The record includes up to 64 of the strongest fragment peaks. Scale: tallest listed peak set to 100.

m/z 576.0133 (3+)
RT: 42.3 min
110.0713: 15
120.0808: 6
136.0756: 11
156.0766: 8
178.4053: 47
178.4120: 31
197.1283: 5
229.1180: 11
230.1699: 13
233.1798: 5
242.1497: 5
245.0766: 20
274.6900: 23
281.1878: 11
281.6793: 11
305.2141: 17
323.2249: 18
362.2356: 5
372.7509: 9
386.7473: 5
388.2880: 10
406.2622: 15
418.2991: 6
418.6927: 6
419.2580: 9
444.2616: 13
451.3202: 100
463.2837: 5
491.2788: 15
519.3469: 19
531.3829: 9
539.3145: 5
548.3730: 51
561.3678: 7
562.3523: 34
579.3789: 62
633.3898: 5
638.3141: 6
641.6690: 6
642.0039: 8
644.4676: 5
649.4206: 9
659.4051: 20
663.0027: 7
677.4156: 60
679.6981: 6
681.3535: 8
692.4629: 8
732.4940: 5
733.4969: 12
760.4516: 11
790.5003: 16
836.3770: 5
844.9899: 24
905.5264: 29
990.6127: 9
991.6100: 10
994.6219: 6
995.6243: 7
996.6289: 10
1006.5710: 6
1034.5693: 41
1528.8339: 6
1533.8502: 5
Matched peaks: {"y1": 451.3202, "y2": 579.3789, "y3": 692.4629, "b1": 406.2622, "b2": 519.3469, "b4": 677.4156, "b5": 790.5003, "b6": 905.5264, "b7": 1034.5693, "y2-H2O": 561.3678, "y2-NH3": 562.3523, "y2-NH3++": 281.6793, "b4-H2O": 659.4051, "a3": 548.3730, "a4": 649.4206, "a7": 1006.5710, "internal ID": 229.1180, "internal IQ": 242.1497, "internal DE": 245.0766, "intact tag": 305.2141}
Interpretation: [TMTpro]-TIGTIDEIQK[TMTpro] - 99%
Mass error: +0.7 ppm | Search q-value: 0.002 | Protein match: DNA damage-binding protein 1 (DDB1, Q16531) | Position in protein: 700-709 | Taxon: Homo sapiens | Precursor neutral mass: 1725.018 Da | Residues whose order the peaks leave open: G3-T4

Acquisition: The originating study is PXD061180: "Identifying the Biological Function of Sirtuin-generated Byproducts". The analysed material came from Homo sapiens. The protease used was trypsin. MS2 spectra: HCD, acquired on Orbitrap Fusion Lumos.